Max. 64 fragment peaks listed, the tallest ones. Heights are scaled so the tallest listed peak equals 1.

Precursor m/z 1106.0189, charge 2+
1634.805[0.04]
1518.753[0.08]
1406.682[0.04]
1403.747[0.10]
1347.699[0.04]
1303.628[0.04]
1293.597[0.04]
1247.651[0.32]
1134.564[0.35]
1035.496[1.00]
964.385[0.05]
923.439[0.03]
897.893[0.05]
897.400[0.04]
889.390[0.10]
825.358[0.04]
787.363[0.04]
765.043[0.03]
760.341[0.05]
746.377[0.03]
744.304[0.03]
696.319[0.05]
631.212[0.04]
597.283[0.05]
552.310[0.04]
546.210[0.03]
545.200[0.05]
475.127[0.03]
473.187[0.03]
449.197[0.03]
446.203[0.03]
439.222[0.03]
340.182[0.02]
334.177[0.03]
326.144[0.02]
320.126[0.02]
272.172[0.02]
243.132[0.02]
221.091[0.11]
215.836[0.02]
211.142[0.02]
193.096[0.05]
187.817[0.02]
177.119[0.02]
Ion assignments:
193.096  a2
211.142  int(PL)
221.091  b2
243.132  int(LE)
334.177  b3
439.222  y3
449.197  b4
473.187  int(LDED)
475.127  int(DEDD)
597.283  int(PLEQE)
696.319  y5
825.358  y6
964.385  b9
1035.496  y8
1134.564  y9
1247.651  y10
1403.747  y12
1518.753  y13
Sequence: GYLDEDDGVIVPLEQEYEK
Match probability: 99%
Molecular formula: C98H147N21O37 | Precursor mass error: -1.5 ppm | Matched intensity: 72% | Bonds covered: 11 of 18 | Order taken from the database: G1-Y2, E5-D6, G8-V9, P12-L13, Q15-E16, Y17-K19

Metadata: The sample was obtained from Homo sapiens. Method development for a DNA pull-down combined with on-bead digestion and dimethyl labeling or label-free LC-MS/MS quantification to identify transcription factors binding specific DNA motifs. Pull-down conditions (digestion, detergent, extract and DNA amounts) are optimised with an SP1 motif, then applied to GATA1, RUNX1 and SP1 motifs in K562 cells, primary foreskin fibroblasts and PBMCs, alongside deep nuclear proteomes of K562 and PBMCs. Sample details: strain: K562; treatment: none (nuclear proteome); extract: nuclear extract, FASP digest; method: label-free, UPS2 spike-in. These are HCD spectra.